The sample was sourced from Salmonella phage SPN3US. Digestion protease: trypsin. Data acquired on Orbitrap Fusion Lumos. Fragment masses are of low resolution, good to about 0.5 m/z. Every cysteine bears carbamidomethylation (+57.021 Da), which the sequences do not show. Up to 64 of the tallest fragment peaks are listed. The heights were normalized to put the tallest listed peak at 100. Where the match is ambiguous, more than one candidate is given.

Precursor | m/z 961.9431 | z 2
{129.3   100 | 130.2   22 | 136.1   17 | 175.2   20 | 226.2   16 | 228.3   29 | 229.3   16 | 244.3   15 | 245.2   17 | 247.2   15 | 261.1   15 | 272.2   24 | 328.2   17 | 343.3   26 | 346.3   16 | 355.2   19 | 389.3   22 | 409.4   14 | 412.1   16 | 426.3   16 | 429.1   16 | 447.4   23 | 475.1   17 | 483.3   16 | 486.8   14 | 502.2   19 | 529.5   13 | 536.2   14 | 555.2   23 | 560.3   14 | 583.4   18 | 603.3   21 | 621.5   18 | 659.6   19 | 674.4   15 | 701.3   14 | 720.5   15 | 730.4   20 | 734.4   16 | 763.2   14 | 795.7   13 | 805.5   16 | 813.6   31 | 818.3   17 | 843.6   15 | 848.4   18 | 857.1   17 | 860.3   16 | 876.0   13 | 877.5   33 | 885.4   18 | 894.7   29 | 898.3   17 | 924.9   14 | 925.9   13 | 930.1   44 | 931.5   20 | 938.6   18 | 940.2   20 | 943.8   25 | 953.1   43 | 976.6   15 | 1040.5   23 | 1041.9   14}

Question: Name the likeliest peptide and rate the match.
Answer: VKDETFYYM(+15.99)FGGNHAK
Confidence in the match: 99%

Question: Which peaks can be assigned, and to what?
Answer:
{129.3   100 [y1-18] | 130.2   22 [?] | 136.1   17 [Y immonium] | 175.2   20 [?] | 226.2   16 [?] | 228.3   29 [b2] | 229.3   16 [?] | 244.3   15 [?] | 245.2   17 [?] | 247.2   15 [?] | 261.1   15 [?] | 272.2   24 [?] | 328.2   17 [?] | 343.3   26 [b3] | 346.3   16 [?] | 355.2   19 [y3] | 389.3   22 [?] | 409.4   14 [?] | 412.1   16 [?] | 426.3   16 [?] | 429.1   16 [?] | 447.4   23 [?] | 475.1   17 [?] | 483.3   16 [?] | 486.8   14 [?] | 502.2   19 [?] | 529.5   13 [?] | 536.2   14 [?] | 555.2   23 [?] | 560.3   14 [?] | 583.4   18 [y6] | 603.3   21 [?] | 621.5   18 [?] | 659.6   19 [?] | 674.4   15 [?] | 701.3   14 [?] | 720.5   15 [b6] | 730.4   20 [y7] | 734.4   16 [?] | 763.2   14 [?] | 795.7   13 [?] | 805.5   16 [?] | 813.6   31 [?] | 818.3   17 [?] | 843.6   15 [?] | 848.4   18 [y14^2+] | 857.1   17 [?] | 860.3   16 [?] | 876.0   13 [?] | 877.5   33 [y8] | 885.4   18 [?] | 894.7   29 [?] | 898.3   17 [?] | 924.9   14 [?] | 925.9   13 [?] | 930.1   44 [?] | 931.5   20 [?] | 938.6   18 [?] | 940.2   20 [?] | 943.8   25 [?] | 953.1   43 [prec-18^2+] | 976.6   15 [?] | 1040.5   23 [y9] | 1041.9   14 [?]}